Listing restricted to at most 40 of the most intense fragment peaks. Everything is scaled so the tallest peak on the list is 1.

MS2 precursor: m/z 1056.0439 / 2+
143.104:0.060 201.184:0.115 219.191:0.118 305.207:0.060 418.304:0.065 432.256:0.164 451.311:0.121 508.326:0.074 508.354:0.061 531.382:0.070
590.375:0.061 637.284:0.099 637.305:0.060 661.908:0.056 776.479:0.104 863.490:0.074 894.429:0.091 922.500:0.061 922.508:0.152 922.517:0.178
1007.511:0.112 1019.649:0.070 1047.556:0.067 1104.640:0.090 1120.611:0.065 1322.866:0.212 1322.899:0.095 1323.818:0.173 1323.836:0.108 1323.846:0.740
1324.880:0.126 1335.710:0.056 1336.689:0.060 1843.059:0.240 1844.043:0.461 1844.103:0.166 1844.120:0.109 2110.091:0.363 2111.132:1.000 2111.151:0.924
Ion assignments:
451.311  y1
863.490  y5
1104.640  y7
637.284  b3
894.429  b6
1007.511  b7
1120.611  b8
1335.710  b10
1047.556  p-NH3++
2111.132  p
Candidates:
1) (+304.21)-GC(+57.02)DASVLIQSPNNK(+304.21), 0.90
Modified residues: an iTRAQ 8-plex tag on the N-terminus, carbamidomethylation on C2 and an iTRAQ 8-plex tag on K14
Monoisotopic mass: 2110.1302 Da
Explained intensity: 25%
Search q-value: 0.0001

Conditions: This sample is of Arachis hypogaea origin. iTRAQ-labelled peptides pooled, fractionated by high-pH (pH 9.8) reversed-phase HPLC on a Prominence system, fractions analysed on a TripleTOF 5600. Sample details: run type: fraction series; material: shell; extract: high-pH reversed-phase peptide fraction; itraq channels: mixed treatment conditions. Digestion protease: trypsin. The mass spectrometer used for acquisition was TripleTOF 5600.